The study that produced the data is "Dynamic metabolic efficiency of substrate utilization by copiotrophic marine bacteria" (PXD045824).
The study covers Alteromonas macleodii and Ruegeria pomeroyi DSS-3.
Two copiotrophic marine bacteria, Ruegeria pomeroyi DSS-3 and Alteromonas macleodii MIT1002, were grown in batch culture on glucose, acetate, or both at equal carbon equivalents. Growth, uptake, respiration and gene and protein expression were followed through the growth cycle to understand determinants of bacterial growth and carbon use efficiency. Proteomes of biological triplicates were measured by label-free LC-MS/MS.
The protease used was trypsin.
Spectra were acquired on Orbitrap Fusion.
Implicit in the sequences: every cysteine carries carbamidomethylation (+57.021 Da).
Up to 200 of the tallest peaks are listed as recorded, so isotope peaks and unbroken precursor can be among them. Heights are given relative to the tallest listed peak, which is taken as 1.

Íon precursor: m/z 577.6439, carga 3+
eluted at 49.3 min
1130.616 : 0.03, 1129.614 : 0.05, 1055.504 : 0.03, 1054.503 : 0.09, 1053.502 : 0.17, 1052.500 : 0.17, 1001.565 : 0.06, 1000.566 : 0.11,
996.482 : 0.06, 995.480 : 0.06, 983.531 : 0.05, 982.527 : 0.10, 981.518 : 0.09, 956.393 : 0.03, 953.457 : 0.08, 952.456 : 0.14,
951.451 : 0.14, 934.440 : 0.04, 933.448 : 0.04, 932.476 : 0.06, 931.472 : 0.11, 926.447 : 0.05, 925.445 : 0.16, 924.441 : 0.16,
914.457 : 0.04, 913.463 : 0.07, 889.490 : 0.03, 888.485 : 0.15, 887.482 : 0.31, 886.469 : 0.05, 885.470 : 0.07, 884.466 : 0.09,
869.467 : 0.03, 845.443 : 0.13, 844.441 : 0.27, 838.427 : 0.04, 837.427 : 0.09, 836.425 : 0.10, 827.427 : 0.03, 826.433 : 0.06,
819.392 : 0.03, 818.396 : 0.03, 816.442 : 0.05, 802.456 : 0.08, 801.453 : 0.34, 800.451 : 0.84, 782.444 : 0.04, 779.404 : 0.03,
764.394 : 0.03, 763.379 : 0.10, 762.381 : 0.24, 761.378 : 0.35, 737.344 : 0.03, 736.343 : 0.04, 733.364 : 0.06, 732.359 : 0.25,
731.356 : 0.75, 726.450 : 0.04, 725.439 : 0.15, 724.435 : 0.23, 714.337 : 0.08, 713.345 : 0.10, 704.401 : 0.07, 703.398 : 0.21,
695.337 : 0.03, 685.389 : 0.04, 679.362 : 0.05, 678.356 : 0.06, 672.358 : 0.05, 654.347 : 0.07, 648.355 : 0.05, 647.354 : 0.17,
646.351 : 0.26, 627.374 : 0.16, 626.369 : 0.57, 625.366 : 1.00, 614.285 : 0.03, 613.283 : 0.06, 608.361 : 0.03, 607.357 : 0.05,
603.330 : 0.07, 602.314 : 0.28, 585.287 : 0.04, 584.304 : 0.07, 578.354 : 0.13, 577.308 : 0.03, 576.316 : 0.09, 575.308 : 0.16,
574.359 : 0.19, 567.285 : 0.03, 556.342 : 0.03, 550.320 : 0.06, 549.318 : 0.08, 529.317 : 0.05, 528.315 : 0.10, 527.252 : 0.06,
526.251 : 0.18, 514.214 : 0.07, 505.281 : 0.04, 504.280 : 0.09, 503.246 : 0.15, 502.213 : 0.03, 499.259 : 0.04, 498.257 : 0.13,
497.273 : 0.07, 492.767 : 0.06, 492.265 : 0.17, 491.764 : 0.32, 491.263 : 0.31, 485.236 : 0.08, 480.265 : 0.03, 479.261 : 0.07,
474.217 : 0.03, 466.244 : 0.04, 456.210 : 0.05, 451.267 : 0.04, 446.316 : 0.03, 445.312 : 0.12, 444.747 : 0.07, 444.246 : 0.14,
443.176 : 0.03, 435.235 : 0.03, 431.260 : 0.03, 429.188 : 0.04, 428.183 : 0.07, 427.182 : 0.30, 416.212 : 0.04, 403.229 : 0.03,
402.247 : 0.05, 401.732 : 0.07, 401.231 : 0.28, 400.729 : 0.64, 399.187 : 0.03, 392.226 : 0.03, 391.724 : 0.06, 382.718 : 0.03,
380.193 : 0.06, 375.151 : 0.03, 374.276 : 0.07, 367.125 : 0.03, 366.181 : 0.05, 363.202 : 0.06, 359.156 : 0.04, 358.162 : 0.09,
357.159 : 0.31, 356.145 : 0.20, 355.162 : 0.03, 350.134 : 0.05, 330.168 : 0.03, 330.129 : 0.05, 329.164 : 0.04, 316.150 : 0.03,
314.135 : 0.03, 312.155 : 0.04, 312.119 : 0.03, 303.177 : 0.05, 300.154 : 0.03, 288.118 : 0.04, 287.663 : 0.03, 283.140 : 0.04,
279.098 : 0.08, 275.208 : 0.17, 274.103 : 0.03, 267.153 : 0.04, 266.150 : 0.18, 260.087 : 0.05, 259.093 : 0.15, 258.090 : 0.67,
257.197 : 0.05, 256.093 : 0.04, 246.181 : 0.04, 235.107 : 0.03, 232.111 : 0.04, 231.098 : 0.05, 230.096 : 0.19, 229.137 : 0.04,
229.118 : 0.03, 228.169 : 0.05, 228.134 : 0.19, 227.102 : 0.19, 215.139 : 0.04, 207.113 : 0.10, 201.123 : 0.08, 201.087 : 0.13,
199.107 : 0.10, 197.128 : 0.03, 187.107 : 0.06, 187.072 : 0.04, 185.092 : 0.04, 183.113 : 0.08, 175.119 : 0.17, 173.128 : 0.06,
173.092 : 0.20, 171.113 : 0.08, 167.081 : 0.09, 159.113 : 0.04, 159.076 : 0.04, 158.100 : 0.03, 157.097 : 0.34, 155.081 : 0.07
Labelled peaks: 275.208 (y2 +KK), 374.276 (y3 +V), 445.312 (y4 +A), 574.359 (y5 +E), 703.398 (y6 +E), 800.451 (y7 +P), 400.729 (y7++), 887.482 (y8 +S), 444.246 (y8++), 1000.566 (y9 +L), 1129.614 (y10 +E), 416.212 (b4), 503.246 (b5 +S), 602.314 (b6 +V), 731.356 (b7 +E), 366.181 (b7++), 844.441 (b8 +L), 931.472 (b9 +S), 466.244 (b9++), 257.197 (y2-H2O), 556.342 (y5-H2O), 685.389 (y6-H2O), 782.444 (y7-H2O), 391.724 (y7-H2O++), 869.467 (y8-H2O), 435.235 (y8-H2O++), 399.187 (b4-NH3), 485.236 (b5-H2O), 584.304 (b6-H2O), 585.287 (b6-NH3), 713.345 (b7-H2O), 714.337 (b7-NH3), 826.433 (b8-H2O), 913.463 (b9-H2O), 816.442 (a8), 256.093 (internal GES-H2O), 274.103 (internal GES), 288.118 (internal TGE), 300.154 (internal EAV), 312.119 (internal EEA-H2O), 312.155 (internal ELS-H2O), 314.135 (internal SPE), 316.150 (internal ESV), 330.129 (internal EEA), 330.168 (internal ELS), 356.145 (internal PEE), 375.151 (internal TGES), 427.182 (internal PEEA), 443.176 (internal SPEE), 526.251 (internal PEEAV), 654.347 (internal PEEAVK), 392.226 (y7-H2O++ iso1), 401.231 (y7++ iso1), 401.732 (y7++ iso2), 428.183 (internal PEEA iso1), 429.188 (internal PEEA iso2), 444.747 (y8++ iso1), 446.316 (y4 iso1), 527.252 (internal PEEAV iso1), 704.401 (y6 iso1), 732.359 (b7 iso1), 733.364 (b7 iso2), 801.453 (y7 iso1), 802.456 (y7 iso2), 845.443 (b8 iso1), 888.485 (y8 iso1), 889.490 (y8 iso2), 932.476 (b9 iso1), 1001.565 (y9 iso1), 1130.616 (y10 iso1)
Likeliest peptide: KTGESVELSPEEAVKK - 0.99
Mods: none
Calculated mass: 1729.9098 Da
Intensity explained: 39%
Bonds covered: 11 of 15
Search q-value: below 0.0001
Protein match: Proline--tRNA ligase (proS, Q5LUD3)
Location: 422-437
Protein's organism: Ruegeria pomeroyi
Probably mixed in: VGAYDAATVER (2+, m/z 576.29): 157.097 (b2), 175.119 (y1), 228.134 (b3), 403.229 (y3), 504.280 (y4), 646.351 (y6), 761.378 (y7), 924.441 (y8), 995.480 (y9), 1052.500 (y10)